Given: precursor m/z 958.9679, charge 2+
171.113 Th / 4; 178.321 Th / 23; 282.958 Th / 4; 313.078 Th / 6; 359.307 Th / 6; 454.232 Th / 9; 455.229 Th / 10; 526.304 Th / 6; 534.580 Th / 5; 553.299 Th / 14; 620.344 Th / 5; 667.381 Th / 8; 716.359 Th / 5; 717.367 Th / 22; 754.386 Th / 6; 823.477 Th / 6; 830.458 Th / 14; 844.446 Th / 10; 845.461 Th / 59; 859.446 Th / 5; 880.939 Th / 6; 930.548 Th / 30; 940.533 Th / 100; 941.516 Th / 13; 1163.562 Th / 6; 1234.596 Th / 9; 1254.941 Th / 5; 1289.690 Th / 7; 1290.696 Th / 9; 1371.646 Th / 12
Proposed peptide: GVEFIHAYGVDNC(+125.05)LVR [probable]
Elemental formula: C86H129N23O25S
Calculated mass: 1915.9251 Da
Bonds covered: 4 of 15
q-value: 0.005
Neutral mass: 1915.921 Da
Interpreted peaks:
- 1163.562: y9
- 1234.596: y10
- 1371.646: y11
- 880.939: y14 2+
- 754.386: b7

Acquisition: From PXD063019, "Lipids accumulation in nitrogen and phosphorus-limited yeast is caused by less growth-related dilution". Organisms in this study: Yarrowia lipolytica and Rhodotorula toruloides. Sample conditions: strain: IFO0880; material: cells; method: label-free data-dependent acquisition, Orbitrap Fusion Lumos. Protein digestion was performed with trypsin. The experiment used HCD for fragmentation.